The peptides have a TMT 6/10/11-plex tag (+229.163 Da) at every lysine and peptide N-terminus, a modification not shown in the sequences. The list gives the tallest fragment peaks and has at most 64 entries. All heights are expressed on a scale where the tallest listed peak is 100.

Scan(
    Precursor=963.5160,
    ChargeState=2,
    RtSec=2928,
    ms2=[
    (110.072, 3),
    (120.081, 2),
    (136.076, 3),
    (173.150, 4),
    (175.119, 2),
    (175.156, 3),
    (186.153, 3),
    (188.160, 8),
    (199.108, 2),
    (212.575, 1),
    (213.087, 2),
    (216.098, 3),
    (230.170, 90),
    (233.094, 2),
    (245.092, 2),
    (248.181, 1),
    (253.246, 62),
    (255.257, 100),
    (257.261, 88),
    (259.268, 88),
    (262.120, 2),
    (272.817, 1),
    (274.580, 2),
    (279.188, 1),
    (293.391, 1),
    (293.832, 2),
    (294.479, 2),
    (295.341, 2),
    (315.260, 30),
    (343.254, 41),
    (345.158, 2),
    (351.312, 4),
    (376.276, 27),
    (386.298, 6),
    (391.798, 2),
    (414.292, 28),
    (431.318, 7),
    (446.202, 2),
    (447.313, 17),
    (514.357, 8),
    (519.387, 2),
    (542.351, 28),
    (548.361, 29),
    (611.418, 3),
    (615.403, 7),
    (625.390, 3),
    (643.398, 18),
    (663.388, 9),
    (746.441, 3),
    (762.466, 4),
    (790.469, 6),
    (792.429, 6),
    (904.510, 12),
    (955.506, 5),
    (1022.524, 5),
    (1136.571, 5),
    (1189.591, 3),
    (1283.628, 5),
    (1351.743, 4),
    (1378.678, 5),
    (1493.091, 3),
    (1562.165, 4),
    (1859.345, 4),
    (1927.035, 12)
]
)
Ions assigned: 376.28 y1 +K | 447.31 y2 +A | 548.36 y3 +T | 663.39 y4 +D | 792.43 y5 +E | 1022.52 y7 +TE | 1136.57 y8 +N | 1283.63 y9 +F | 343.25 b1 +L | 414.29 b2 +A | 542.35 b3 +Q | 643.40 b4 +T | 790.47 b5 +F | 904.51 b6 +N | 1378.68 b10 | 625.39 b4-H2O | 315.26 a1 | 386.30 a2 | 514.36 a3 | 615.40 a4 | 762.47 a5 | 120.08 imm. F | 230.17 whole tag
Potential peptides: {"LAQTFNTEEDTAK": "firm"}
Formula: C78[13C]8H138N18[15N]2O29; Calculated mass: 1925.0148 Da; Explained intensity: 46%; Precursor neutral mass: 1925.017 Da; Stretches of unproven order: T7-E8

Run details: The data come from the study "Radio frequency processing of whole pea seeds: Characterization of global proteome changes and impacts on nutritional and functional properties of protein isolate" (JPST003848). The biological source of the sample is Lathyrus oleraceus subsp. oleraceus. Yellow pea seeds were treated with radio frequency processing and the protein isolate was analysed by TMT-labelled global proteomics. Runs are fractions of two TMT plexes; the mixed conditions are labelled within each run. Sample details: material: seed protein isolate. The digestion used trypsin. Analysis was carried out on Q Exactive.